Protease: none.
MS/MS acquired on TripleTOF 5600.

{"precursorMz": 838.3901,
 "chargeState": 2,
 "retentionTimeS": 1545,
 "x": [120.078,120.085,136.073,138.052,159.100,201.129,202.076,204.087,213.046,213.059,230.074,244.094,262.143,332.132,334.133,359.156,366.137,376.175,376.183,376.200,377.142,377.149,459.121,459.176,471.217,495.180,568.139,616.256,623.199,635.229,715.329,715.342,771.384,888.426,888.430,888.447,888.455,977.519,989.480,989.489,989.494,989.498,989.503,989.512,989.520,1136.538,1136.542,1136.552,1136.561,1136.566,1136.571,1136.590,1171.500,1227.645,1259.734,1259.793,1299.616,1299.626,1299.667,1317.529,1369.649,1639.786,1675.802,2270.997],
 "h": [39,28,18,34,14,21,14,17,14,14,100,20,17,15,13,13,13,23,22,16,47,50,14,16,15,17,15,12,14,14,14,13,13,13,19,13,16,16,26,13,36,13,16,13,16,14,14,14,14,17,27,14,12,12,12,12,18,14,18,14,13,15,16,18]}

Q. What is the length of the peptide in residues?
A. It has 14 residues.

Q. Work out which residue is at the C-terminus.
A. The residue is lysine (K).

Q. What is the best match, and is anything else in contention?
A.
* DNFYFTGVQDINDK | 99%

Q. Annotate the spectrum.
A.
mz,ion
120.08,immonium F
136.07,immonium Y
230.07,b2+
262.14,y2+
359.16,y3-NH3+
376.18,y3+
377.15,b3+
715.33,y6-NH3+
888.45,y8+
989.49,y9+
1136.56,y10+
1299.63,y11+

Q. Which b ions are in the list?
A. b2 and b3.

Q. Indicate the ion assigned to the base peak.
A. Ion b2+ is the peak at m/z 230.074: the first 2 residues (DN), charge 1+.

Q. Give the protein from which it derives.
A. Tartrate-resistant acid phosphatase type 5 (ACP5, P13686), residues 71 to 84.